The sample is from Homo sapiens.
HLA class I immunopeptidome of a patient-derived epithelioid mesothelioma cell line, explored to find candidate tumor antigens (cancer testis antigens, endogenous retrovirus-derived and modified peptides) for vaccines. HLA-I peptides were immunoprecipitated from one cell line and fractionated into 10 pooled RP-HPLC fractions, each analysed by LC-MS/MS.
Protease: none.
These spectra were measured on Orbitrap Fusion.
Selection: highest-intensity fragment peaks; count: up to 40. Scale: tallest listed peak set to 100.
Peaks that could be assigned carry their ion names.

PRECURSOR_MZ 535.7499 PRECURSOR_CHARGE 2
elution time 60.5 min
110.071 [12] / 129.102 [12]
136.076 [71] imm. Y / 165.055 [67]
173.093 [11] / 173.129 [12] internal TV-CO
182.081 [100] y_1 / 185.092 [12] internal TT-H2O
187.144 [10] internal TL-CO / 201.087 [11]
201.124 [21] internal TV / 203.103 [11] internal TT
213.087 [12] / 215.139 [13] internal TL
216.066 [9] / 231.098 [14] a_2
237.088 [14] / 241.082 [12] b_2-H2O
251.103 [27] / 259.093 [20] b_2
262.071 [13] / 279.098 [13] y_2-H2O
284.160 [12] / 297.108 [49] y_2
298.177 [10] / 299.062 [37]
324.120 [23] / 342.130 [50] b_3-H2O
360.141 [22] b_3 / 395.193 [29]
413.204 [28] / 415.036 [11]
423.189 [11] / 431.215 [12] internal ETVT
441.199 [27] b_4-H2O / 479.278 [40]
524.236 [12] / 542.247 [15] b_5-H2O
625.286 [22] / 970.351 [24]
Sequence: EETVTTLDY (confidence 99%)
PTMs: none | Elemental formula: C46H71N9O20 | Monoisotopic mass: 1069.4815 Da | Matched intensity: 52% | Backbone bonds with an ion: 4 of 8 | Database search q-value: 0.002 | Protein's organism: Homo sapiens | Order not shown by the fragments: V4-L7